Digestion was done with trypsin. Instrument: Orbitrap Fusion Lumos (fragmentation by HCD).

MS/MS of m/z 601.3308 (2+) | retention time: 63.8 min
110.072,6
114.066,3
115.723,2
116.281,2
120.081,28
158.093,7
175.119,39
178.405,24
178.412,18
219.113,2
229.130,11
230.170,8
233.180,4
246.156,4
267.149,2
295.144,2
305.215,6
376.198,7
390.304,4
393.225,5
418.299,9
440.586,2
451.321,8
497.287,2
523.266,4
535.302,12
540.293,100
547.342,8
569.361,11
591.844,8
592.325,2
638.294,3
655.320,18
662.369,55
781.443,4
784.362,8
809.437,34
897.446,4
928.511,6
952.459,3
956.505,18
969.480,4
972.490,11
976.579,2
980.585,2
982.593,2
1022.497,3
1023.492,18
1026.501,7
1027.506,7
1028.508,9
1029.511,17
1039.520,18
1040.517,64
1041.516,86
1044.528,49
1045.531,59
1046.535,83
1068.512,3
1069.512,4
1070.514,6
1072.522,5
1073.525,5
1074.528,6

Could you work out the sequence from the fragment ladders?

The precursor, m/z 601.3308 with charge state 2+, has neutral mass 1200.647 Da.

y series read C-terminus first; origin at water plus a proton (19.018):
y1 175.119: +156.101 = R
y2 246.156: +71.037 = A
y3 393.225: +147.069 = F
y4 540.293: +147.068 = F
y5 655.320: +115.027 = D
y6 784.362: +129.042 = E
Mass difference, last y ion to MH+: 417.29 = L/I with the terminal +304.21

b series, reading in from the N-terminus, initial value a proton (1.007):
b1 418.299: +417.292 = L/I with the terminal +304.21
b2 547.342: +129.043 = E
b3 662.369: +115.027 = D
b4 809.437: +147.068 = F
b5 956.505: +147.068 = F
Gap between the last b ion and the whole peptide (MH+, less water): 227.14 = a gap, perhaps A + R, or L/I + N, or Q + V

The matched sequence, [+304.2071]-LEDFFAR, has a theoretical mass of 1200.646 Da. Telling L from I takes more than these masses.

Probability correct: 99%
Ion assignments:
- 540.293: y4+
- 662.369: b3+
- 175.119: y1+
- 809.437: b4+
- 120.081: imm F
- 655.320: y5+
- 956.505: b5+
- 229.130: y2-NH3+
- 418.299: b1+
- 784.362: y6+
- 547.342: b2+
- 158.093: y1-NH3+
- 376.198: y3-NH3+
- 928.511: a5+
- 305.215: tag ion
- 393.225: y3+
- 246.156: y2+
- 781.443: a4+
- 390.304: a1+
- 523.266: y4-NH3+
- 638.294: y5-NH3+
- 592.325: parent-H2O++